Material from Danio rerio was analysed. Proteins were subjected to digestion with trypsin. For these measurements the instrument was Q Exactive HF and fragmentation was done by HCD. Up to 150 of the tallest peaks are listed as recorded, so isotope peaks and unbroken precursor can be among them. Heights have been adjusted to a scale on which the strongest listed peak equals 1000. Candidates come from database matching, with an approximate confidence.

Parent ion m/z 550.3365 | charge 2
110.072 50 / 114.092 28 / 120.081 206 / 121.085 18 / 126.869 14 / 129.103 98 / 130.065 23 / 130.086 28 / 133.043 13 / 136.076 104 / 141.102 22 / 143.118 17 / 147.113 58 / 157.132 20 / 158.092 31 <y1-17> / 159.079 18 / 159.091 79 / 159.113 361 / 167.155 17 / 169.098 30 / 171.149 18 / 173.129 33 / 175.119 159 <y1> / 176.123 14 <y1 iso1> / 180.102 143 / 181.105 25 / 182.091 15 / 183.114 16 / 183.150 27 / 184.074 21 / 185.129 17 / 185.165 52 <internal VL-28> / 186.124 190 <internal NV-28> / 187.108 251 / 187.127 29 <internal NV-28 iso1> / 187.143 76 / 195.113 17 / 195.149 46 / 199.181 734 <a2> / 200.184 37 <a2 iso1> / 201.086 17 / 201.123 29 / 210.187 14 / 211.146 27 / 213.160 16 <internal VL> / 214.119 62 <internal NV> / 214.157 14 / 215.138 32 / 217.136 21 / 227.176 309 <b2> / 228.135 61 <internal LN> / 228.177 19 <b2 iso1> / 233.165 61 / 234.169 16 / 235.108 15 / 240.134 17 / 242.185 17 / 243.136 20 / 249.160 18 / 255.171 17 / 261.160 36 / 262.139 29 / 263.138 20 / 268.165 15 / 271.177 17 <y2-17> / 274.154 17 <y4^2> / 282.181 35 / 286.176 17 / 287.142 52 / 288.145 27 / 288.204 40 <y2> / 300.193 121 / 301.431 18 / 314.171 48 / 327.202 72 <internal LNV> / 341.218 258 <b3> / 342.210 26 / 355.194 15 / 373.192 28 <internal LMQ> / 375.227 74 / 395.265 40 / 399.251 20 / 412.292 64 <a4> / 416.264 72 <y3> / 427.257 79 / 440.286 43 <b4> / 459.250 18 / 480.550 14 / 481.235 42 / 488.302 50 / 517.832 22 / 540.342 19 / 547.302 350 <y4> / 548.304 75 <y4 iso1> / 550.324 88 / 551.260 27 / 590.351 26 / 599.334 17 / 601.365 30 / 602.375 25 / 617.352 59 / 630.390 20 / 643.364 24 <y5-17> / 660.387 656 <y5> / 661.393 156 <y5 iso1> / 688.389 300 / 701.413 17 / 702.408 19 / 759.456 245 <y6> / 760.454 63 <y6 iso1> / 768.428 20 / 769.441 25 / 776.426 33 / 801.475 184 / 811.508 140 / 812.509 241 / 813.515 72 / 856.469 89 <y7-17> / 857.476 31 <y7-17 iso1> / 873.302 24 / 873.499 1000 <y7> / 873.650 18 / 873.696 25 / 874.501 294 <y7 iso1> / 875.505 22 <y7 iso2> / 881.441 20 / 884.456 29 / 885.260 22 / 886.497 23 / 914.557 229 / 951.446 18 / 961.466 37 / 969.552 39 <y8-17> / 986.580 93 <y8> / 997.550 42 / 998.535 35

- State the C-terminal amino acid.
  Arginine, symbol R.

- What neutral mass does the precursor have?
  The m/z less the proton mass (1.00728), all multiplied by 2, is 1098.658 Da.

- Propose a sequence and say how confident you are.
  {"LLNVLMQLR": "99%"}
Probable second peptide in the scan: SVLIAEILDK, charge 2, m/z 550.83; its peaks: 147.113 y1 | 187.108 b2 | 262.139 y2 | 300.193 b3 | 375.227 y3 | 617.352 y5 | 688.389 y6 | 801.475 y7 | 914.557 y8